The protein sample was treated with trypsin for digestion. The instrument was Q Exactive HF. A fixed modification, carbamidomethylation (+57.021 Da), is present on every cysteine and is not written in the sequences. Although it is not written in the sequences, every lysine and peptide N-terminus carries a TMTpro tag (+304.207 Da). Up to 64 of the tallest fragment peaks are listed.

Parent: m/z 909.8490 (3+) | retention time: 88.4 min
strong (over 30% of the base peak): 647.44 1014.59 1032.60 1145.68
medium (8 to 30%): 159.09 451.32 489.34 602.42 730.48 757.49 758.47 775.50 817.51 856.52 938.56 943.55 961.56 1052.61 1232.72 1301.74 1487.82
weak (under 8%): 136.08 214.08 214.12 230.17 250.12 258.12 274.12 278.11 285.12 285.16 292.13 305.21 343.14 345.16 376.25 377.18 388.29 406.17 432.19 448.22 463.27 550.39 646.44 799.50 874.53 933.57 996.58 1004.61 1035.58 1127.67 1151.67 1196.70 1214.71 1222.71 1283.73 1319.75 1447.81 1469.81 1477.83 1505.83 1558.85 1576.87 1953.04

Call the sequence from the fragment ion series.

The precursor ion (m/z 909.8490, charge 3+) has a neutral mass of 2726.525 Da.

We read the y series from the C-terminus, starting from water plus a proton (19.018):
y1 451.32: +432.30 = K(+304.21)
y2 550.39: +99.07 = V
y3 647.44: +97.05 = P
y4 775.50: +128.06 = Q
y5 938.56: +163.06 = Y
y6 1052.61: +114.05 = N
y7 1151.67: +99.06 = V
y8 1222.71: +71.04 = A
Mass difference, last y ion to MH+: 1504.82 = an unread stretch

b ions read from the N-terminal end; the starting point is a proton (1.007):
b1 376.25: +375.24 = A with the terminal +304.21
b2 489.34: +113.09 = L/I
b3 602.42: +113.08 = L/I
b4 730.48: +128.06 = Q
b5 817.51: +87.03 = S
b6 874.53: +57.02 = G
b7 961.56: +87.03 = S
b8 1032.60: +71.04 = A
b9 1145.68: +113.08 = L/I
b10 1232.72: +87.04 = S
b11 1319.75: +87.03 = S
b12 1505.83: +186.08 = W
b13 1576.87: +71.04 = A
b(n) 1953.04: +376.17 = an unread stretch

Record: peptide AIIQSGSALSSWAVNYQPVK, matched; mass 2726.525 Da, calculated. The masses do not tell L from I, so that choice is not read from the ladders.

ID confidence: 99%
Peaks accounted for: y1 (451.32) | y2 (550.39) | y3 (647.44) | y4 (775.50) | y5 (938.56) | y6 (1052.61) | y7 (1151.67) | y8 (1222.71) | b1 (376.25) | b2 (489.34) | b3 (602.42) | b4 (730.48) | b5 (817.51) | b6 (874.53) | b7 (961.56) | b8 (1032.60) | b9 (1145.68) | b10 (1232.72) | b11 (1319.75) | b12 (1505.83) | b13 (1576.87) | b16 (1953.04) | y4-H2O (757.49) | y4-NH3 (758.47) | y6-NH3 (1035.58) | b5-H2O (799.50) | b6-H2O (856.52) | b7-H2O (943.55) | b8-H2O (1014.59) | b9-H2O (1127.67) | b10-H2O (1214.71) | b11-H2O (1301.74) | b12-H2O (1487.82) | b13-H2O (1558.85) | a7 (933.57) | a8 (1004.61) | a12 (1477.83) | int VN (214.12) | int NY-CO (250.12) | int WA (258.12) | int SW (274.12) | int NY (278.11) | int AVN (285.16) | int YQ (292.13) | int SWA (345.16) | int VNY (377.18) | int NYQ (406.17) | int SSWA (432.19) | int AVNY (448.22) | immonium Y (136.08) | immonium W (159.09) | intact tag (305.21)